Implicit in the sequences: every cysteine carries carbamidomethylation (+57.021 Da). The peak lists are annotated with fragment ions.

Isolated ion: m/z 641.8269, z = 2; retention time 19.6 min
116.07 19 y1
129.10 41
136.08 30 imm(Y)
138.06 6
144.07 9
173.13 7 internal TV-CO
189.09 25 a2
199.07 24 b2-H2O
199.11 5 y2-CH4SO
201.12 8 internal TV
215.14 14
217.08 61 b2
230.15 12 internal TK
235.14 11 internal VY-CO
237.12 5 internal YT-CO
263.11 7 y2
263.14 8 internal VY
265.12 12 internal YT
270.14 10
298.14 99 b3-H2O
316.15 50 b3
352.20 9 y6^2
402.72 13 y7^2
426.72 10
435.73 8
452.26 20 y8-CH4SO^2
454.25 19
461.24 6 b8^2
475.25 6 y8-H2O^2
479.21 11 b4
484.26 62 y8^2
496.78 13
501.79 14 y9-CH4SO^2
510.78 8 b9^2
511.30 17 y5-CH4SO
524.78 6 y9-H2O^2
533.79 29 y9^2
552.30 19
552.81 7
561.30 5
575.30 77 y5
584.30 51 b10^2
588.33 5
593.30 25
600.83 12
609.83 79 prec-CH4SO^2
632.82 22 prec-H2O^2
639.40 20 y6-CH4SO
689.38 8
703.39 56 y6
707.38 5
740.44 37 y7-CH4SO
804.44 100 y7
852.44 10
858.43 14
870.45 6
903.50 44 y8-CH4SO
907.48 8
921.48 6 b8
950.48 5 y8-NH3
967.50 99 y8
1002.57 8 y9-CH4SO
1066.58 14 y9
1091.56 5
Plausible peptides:
1. DTVYTKGRVM[+15.9949]P | 0.99
Modifications: oxidation on M10; Molecular formula: C55H91N15O18S; Precursor error: +0.4 ppm; Matched intensity: 82%; Neutral mass: 1281.639 Da

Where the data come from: The sample is from Homo sapiens. Experimental condition: material: breast milk. The experiment used HCD for fragmentation.